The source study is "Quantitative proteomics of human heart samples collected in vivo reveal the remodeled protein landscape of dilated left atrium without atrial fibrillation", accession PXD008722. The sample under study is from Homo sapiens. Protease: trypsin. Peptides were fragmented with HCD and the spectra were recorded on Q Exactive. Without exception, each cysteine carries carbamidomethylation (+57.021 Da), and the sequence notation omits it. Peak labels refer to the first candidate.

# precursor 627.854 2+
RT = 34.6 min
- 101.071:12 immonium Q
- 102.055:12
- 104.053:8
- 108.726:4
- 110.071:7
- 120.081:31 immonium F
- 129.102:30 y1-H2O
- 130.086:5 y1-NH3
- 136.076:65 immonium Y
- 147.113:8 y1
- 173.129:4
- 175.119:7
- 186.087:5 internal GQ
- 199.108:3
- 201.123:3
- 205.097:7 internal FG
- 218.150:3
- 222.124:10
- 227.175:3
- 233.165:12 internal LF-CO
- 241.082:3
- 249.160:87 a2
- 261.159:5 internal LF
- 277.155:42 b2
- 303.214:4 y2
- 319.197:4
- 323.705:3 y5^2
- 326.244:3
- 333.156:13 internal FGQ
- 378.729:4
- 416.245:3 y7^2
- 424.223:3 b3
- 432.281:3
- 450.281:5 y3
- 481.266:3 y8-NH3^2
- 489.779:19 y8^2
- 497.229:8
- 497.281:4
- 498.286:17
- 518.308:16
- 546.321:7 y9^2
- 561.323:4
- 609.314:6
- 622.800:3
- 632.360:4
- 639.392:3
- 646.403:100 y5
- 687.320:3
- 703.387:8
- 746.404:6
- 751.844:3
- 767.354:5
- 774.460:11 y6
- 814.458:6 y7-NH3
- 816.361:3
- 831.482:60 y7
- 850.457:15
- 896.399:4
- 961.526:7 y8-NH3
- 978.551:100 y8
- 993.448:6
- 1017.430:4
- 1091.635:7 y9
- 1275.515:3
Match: YLFGQPVFRK
Confidence: 0.99
PTMs: none | Elemental formula: C62H91N15O13 | Explained intensity: 76% | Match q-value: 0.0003 | Protein: Sodium/calcium exchanger 1 (SLC8A1, P32418) | Location: 654-663 | Species: Homo sapiens | Precursor neutral mass: 1253.693 Da